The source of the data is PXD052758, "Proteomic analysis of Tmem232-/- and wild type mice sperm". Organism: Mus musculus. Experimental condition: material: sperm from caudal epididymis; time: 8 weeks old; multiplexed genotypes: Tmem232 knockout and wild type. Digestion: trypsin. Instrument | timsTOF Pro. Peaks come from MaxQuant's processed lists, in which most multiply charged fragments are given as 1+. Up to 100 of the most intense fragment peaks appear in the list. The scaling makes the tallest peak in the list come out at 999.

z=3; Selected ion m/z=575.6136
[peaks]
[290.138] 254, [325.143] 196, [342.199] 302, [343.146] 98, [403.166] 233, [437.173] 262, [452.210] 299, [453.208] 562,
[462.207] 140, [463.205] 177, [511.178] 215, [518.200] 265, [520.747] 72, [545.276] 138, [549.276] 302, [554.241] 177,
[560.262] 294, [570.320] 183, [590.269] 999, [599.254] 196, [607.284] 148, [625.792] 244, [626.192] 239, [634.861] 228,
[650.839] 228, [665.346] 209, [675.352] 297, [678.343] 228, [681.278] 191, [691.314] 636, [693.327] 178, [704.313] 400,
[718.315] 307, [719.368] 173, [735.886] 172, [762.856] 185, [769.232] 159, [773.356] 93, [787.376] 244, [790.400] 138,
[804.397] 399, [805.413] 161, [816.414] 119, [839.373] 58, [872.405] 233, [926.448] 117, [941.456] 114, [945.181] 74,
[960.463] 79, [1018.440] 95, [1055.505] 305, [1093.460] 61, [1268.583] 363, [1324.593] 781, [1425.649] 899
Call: SLVTGPDNHITHYDR - 0.99
Elemental formula: C74H113N23O25 | Monoisotopic mass: 1723.8278 Da | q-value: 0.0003 | Source protein: Piercer of microtubule wall 1 protein (Pierce1, Q5BN45) | Location: 137-151 | Species: Mus musculus | Observed mass: 1723.819 Da | Order not fixed by the main ion series: S1-L2, G5-D7, Y13-R15
Peak annotations: y3+ at 453.208 | y4+ at 590.269 | y5+ at 691.314 | y6+ at 804.397 | y7+ at 941.456 | y8+ at 1055.505 | y11+ at 1324.593 | y12+ at 1425.649 | y13++ at 762.856 | y6-NH3+ at 787.376